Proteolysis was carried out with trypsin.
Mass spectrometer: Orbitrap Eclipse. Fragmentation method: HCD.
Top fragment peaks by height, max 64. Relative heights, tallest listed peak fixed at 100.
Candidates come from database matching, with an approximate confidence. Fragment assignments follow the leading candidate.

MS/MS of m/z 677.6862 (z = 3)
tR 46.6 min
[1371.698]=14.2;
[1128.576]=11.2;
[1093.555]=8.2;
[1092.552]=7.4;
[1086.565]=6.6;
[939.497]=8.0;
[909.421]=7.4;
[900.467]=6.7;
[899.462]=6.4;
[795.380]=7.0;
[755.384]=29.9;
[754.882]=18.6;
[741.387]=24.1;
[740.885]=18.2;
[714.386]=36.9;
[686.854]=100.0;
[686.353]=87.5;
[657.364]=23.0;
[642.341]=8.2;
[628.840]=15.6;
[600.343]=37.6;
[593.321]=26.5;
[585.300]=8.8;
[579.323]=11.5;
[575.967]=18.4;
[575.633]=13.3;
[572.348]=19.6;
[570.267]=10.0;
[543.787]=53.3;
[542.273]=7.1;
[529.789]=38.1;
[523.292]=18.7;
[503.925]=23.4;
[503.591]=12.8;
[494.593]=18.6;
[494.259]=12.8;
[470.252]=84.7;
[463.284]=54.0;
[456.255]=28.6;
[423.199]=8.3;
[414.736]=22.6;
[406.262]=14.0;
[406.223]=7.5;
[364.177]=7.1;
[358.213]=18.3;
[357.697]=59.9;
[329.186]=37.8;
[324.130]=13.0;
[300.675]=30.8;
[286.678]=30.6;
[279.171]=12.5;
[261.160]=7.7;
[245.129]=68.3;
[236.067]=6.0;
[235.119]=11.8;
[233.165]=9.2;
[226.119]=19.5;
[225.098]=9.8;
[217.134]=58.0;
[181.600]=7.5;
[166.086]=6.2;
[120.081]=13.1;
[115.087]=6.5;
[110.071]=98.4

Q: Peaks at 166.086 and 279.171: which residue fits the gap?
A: Here the gap is 113.085, a match for leucine or isoleucine (L/I) with its residue mass of 113.084.

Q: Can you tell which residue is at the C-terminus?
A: Phenylalanine (F).

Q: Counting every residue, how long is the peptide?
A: It has 16 residues.

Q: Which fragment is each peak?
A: y1 +F (166.086), y2 +L (279.171), y4 +PF (523.292), y9 (1092.552), b1 +(+304.21)-T (406.262), b2 +G (463.284), b3 +H (600.343), b3 2+ (300.675), b4 +G (657.364), b4 2+ (329.186), b5 +G (714.386), b5 2+ (357.697), b6 2+ +P (406.223), b7 +Q (939.497), b7 2+ (470.252), b8 +F (1086.565), b8 2+ (543.787), b9 2+ +V (593.321), b10 2+ +A (628.840), b11 +D (1371.698), b11 2+ (686.353), b12 2+ +H (754.882), y2-H2O (261.160), a3 (572.348), internal-PF-CO (217.134), internal-PQ (226.119), internal-HP (235.119), internal-PF (245.129), internal-ADH (324.130), internal-PFL (358.213), internal-VADH (423.199), H immonium (110.071), F immonium (120.081), b11 2+ isotope (686.854), b12 2+ isotope (755.384), y9 isotope (1093.555)

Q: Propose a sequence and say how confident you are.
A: (+304.21)-TGHGGPQFVADHPFLF [99%]